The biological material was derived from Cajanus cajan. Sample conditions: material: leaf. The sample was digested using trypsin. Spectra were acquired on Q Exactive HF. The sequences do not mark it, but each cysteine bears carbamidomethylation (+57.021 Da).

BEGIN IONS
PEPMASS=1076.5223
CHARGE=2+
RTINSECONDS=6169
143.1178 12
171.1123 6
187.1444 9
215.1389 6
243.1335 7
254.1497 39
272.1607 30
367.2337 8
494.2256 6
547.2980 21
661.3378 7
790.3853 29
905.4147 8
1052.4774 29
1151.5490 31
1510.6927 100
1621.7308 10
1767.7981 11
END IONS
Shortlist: {"GITIEQPFDVFDENPQFR": "99%"}
Modifications: none; Chemical formula: C98H142N24O31; Intensity explained: 98%; Backbone bonds with an ion: 10 of 17; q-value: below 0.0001; Protein's organism: Cajanus cajan; Order taken from the database: G1-I2, E5-Q6, P7-D9, P15-R18
Assigned peaks:
ion	m/z
a2	143.1178
b2	171.1123
internal IT-CO	187.1444
internal IT	215.1389
internal IE	243.1335
b3-H2O	254.1497
b3	272.1607
b4-H2O	367.2337
y4	547.2980
y5	661.3378
y6	790.3853
y7	905.4147
y8	1052.4774
y9	1151.5490
y12	1510.6927
y13-NH3	1621.7308
y14	1767.7981